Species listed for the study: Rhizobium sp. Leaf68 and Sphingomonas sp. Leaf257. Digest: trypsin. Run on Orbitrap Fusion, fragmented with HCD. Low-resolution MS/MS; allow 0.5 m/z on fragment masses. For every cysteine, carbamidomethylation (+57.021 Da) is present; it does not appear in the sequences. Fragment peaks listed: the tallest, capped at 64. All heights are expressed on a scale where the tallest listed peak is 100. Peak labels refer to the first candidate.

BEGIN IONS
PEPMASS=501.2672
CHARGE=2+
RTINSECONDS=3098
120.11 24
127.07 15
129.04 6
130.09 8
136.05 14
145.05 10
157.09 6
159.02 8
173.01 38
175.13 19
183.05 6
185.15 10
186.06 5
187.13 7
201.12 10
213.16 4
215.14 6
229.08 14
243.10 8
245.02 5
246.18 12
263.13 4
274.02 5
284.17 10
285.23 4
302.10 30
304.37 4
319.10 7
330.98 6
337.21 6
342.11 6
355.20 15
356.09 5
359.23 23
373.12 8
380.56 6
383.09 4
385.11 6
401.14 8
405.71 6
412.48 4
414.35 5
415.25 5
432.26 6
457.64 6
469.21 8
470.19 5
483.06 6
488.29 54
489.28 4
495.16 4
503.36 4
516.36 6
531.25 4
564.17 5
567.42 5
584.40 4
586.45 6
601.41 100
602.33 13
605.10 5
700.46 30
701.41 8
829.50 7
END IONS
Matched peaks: 175.13 -> y(1) +R | 246.18 -> y(2) +A | 359.23 -> y(3) +L | 488.29 -> y(4) +E | 601.41 -> y(5) +L | 700.46 -> y(6) +V | 829.50 -> y(7) +E | 415.25 -> y(7)++ | 173.01 -> b(2) +GD | 302.10 -> b(3) +E | 401.14 -> b(4) +V | 157.09 -> y(1)-H2O | 229.08 -> y(2)-NH3 | 584.40 -> y(5)-NH3 | 284.17 -> b(3)-H2O | 383.09 -> b(4)-H2O | 145.05 -> a(2) | 274.02 -> a(3) | 489.28 -> y(4) isotope | 602.33 -> y(5) isotope | 701.41 -> y(6) isotope
Ranked matches:
* GDEVLELAR (0.99)
Mods: none; Molecular formula: C42H72N12O16; Calculated monoisotopic mass: 1000.5189 Da; Share of listed intensity explained: 57%; Bond coverage: 7 of 8; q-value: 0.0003; Protein: Pyruvate dehydrogenase [ubiquinone] (poxB, A0A7Y7US09); Residues: 561-569; Precursor neutral mass: 1000.520 Da